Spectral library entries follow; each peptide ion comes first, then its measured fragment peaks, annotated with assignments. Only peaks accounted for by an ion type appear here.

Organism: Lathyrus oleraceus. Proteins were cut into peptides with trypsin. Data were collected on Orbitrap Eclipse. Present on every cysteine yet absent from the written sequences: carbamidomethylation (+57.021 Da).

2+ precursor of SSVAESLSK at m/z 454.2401
84.044  20 "E-H2O immonium"
84.080  100 "K-NH3 immonium"
86.096  62 "L/I immonium"
102.054  16 "E immonium"
129.102  90 "y1-H2O"
130.086  25 "y1-NH3"
147.076  21 "a2"
147.112  32 "y1"
175.071  12 "b2"
234.145  12 "y2"
256.130  12 "b3-H2O"
434.264  13 "y4"
563.308  20 "y5"
634.347  54 "y6"
733.415  20 "y7"
Match confidence: very strong

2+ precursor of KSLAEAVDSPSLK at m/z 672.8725
129.101  100 "y1-H2O"
130.085  15 "y1-NH3"
147.112  31 "y1"
216.134  14 "b2"
260.196  17 "y2"
329.218  18 "b3"
400.255  19 "b4"
444.282  56 "y4"
529.298  21 "b5"
531.314  93 "y5"
600.338  20 "b6"
646.342  46 "y6"
663.868  39 "precursor-H2O++"
664.358  27 "precursor-NH3++"
699.404  20 "b7"
745.409  41 "y7"
814.433  52 "b8"
816.448  83 "y8"
901.466  25 "b9"
927.481  12 "y9-H2O"
945.490  77 "y9"
1016.529  88 "y10"
1067.543  17 "b11-H2O"
1085.554  24 "b11"
1129.614  61 "y11"
1198.634  25 "b12"
1216.646  64 "y12"
Match confidence: very strong

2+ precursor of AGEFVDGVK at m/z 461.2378
84.044  29 "E-H2O immonium"
84.081  10 "K-NH3 immonium"
101.071  27 "a2"
102.055  39 "E immonium"
120.081  30 "F immonium"
129.066  40 "b2"
129.102  19 "y1-H2O"
130.086  15 "y1-NH3"
147.113  31 "y1"
159.076  12 "GE-CO internal"
187.071  22 "GE internal"
230.114  6 "a3"
246.182  6 "y2"
249.124  8 "EF-CO internal"
258.109  20 "b3"
272.124  14 "VDG internal"
277.118  6 "EF internal"
303.203  63 "y3"
334.140  8 "GEF internal"
418.230  64 "y4"
419.193  14 "FVDG internal"
517.298  62 "y5"
664.366  100 "y6"
775.397  11 "y7-H2O"
793.408  26 "y7"
850.429  46 "y8"
Match confidence: very strong